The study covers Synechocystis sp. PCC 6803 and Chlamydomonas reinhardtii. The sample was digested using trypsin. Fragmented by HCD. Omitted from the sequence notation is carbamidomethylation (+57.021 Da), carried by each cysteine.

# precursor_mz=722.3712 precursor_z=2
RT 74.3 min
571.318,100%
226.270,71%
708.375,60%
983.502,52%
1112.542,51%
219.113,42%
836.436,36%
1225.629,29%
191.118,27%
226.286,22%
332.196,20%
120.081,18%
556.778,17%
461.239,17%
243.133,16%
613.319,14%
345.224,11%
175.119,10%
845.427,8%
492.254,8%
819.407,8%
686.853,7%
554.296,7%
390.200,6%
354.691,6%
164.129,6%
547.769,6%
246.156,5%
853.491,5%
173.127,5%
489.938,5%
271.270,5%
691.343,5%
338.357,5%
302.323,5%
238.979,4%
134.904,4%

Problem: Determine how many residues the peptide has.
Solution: The peptide is 12 residues long.

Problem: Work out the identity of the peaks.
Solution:
ion	m/z
y1 +R	175.119
y2 +A	246.156
y3 +V	345.224
y5 +PE	571.318
y6 +H	708.375
y6++	354.691
y7 +Q	836.436
y8 +F	983.502
y8++	492.254
y9 +E	1112.542
y9++	556.778
y10 +I	1225.629
y10++	613.319
y11++ +F	686.853
b2 +AF	219.113
b3 +I	332.196
b4 +E	461.239
y5-NH3	554.296
y7-NH3	819.407
y9-H2O++	547.769
a2	191.118
internal IE	243.133
internal FIE	390.200
Imm-F	120.081

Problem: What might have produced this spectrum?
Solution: AFIEFQHPEVAR (99%)

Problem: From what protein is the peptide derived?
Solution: Uncharacterized protein (CHLRE_08g368500v5, A8J450, Chlamydomonas reinhardtii), residues 68 to 79.

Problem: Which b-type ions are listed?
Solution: b2, b3 and b4.